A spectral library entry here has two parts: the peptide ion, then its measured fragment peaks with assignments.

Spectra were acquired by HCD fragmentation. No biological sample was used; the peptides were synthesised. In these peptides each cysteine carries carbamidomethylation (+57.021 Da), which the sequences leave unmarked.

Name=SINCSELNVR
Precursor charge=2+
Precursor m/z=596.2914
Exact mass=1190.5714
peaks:
132.077 [2]
173.128 [37] "a2"
175.119 [6] "y1"
190.082 [1]
201.123 [23] "b2"
247.085 [1] "int(NC-CO)"
274.187 [5] "y2"
275.080 [10] "int(NC)"
315.165 [11] "b3"
332.192 [4]
388.229 [9] "y3"
439.212 [3] "y7^2"
441.726 [1]
447.201 [2] "a4"
475.196 [6] "b4"
479.208 [3]
487.228 [5] "y8-H2O^2"
487.722 [5] "y8-NH3^2"
491.152 [1] "int(NCSE)"
496.233 [100] "y8^2"
501.313 [11] "y4"
541.783 [2]
542.275 [2]
552.777 [4] "y9^2"
562.230 [1] "b5"
578.776 [2]
587.288 [8] "prec-H2O^2"
587.779 [20] "prec-NH3^2"
630.356 [10] "y5"
673.257 [2] "b6-H2O"
691.266 [2] "b6"
717.387 [32] "y6"
804.357 [1] "b7"
877.417 [23] "y7"
887.398 [1]
889.448 [1]
974.434 [5] "y8-NH3"
991.460 [49] "y8"
1017.464 [2] "b9"
1115.511 [3]
Confidence: firm, 99%

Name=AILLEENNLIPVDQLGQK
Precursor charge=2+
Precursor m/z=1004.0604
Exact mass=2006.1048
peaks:
147.113 [6] "y1"
157.134 [24] "a2"
169.134 [8] "int(PV-CO)"
185.129 [51] "b2"
197.128 [7] "int(PV)"
199.180 [14] "int(IL-CO)"
227.175 [17] "int(IL)"
229.093 [7] "int(NN)"
243.134 [10] "int(LE)"
244.093 [14] "int(EN)"
253.191 [10]
298.213 [48] "b3"
312.156 [19] "int(PVD)"
314.172 [8]
329.182 [9]
332.193 [21] "y3"
342.177 [9] "int(NNL)"
356.217 [8] "int(LLE)"
357.177 [8] "int(DQL)"
411.297 [6] "b4"
412.215 [6]
427.258 [8]
440.214 [34] "int(PVDQ)"
445.277 [22] "y4"
525.305 [9]
553.299 [23] "int(PVDQL)"
556.308 [18] "y5-NH3"
573.336 [16] "y5"
582.246 [7]
583.237 [7]
600.262 [8]
610.323 [6] "int(PVDQLG)"
627.346 [8]
688.363 [20] "y6"
696.321 [7]
738.379 [9]
866.475 [6] "y8-H2O"
867.460 [10] "y8-NH3"
884.484 [100] "y8"
997.569 [13] "y9"
Confidence: firm, 99%